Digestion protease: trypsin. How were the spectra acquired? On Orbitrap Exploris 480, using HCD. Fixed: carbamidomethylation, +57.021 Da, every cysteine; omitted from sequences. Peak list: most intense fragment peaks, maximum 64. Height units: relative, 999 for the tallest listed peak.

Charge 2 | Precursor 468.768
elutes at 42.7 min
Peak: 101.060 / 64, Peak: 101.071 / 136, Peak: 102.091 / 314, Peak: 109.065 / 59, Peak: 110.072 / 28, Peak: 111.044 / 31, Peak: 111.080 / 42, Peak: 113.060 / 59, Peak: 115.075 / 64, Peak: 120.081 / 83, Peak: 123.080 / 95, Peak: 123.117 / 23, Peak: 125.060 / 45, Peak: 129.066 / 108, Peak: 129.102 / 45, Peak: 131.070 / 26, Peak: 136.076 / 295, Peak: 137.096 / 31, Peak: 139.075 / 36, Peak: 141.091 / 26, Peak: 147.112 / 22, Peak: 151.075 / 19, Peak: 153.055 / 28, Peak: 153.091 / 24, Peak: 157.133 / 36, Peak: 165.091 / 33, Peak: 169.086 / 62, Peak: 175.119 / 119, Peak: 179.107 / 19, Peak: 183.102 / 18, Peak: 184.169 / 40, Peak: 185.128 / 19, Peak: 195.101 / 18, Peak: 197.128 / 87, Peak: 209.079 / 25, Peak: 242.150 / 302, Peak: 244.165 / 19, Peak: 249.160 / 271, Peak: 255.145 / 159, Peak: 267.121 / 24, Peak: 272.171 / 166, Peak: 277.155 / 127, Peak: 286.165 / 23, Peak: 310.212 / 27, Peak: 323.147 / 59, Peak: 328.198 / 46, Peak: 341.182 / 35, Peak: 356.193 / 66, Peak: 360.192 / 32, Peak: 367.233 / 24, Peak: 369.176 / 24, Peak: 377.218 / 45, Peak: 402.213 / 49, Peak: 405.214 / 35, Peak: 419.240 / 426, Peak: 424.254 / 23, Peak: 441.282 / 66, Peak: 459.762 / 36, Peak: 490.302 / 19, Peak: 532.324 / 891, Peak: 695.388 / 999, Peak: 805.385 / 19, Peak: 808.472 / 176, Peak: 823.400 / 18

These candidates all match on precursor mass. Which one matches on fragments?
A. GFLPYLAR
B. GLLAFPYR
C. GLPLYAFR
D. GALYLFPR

D - GALYLFPR.

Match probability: 99%
Annotated peaks: [(101.071, "a2"), (120.081, "Imm-F"), (129.066, "b2"), (136.076, "Imm-Y"), (157.133, "int(AL-CO)"), (175.119, "y1"), (185.128, "int(AL)"), (242.150, "b3"), (249.160, "int(LY-CO)"), (255.145, "y2-NH3"), (272.171, "y2"), (277.155, "int(LY)"), (377.218, "a4"), (402.213, "y3-NH3"), (405.214, "b4"), (419.240, "y3"), (459.762, "parent-H2O 2+"), (532.324, "y4"), (695.388, "y5"), (808.472, "y6")]